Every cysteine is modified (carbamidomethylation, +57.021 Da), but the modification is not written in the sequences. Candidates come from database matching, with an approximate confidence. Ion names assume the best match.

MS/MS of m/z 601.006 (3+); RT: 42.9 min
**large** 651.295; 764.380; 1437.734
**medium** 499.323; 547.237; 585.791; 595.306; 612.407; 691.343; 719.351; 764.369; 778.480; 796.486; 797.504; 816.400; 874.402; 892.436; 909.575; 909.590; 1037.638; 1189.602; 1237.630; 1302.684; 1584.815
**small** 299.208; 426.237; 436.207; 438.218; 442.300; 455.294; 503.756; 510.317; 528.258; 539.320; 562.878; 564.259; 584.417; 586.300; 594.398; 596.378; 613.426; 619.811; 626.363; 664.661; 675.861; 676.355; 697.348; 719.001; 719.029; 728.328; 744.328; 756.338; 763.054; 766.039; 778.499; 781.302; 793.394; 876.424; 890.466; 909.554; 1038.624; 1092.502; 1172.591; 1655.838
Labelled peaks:
y4: 436.207
y5 +Q: 564.259
y6 +S: 651.295
y7 +L: 764.380
y8 +Q: 892.436
y11 +PSL: 1189.602
y11²⁺: 595.306
y12 +L: 1302.684
b3 +GKI: 299.208
b5 +SI: 499.323
b6 +L: 612.407
b8 +PS: 796.486
b9 +L: 909.575
b9²⁺: 455.294
b10 +Q: 1037.638
y5-NH3: 547.237
y11-NH3: 1172.591
y11-H2O²⁺: 586.300
b6-H2O: 594.398
b8-H2O: 778.480
b10-H2O²⁺: 510.317
internal PSLQ: 426.237
internal KISI: 442.300
internal PSLQL: 539.320
Top hit: GKISILPSLQLSQDSSK
Assignment confidence: 0.99
Formula: C78H137N21O27 | Monoisotopic mass: 1799.9993 Da | Intensity explained: 53% | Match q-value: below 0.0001

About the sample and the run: The sample comes from Chryseobacterium nematophagum. Recorded for this sample: material: culture supernatant (secreted proteins); genotype: wild type; time: overnight culture; extract: TCA precipitation. The protein sample was treated with trypsin for digestion. Measured on timsTOF HT.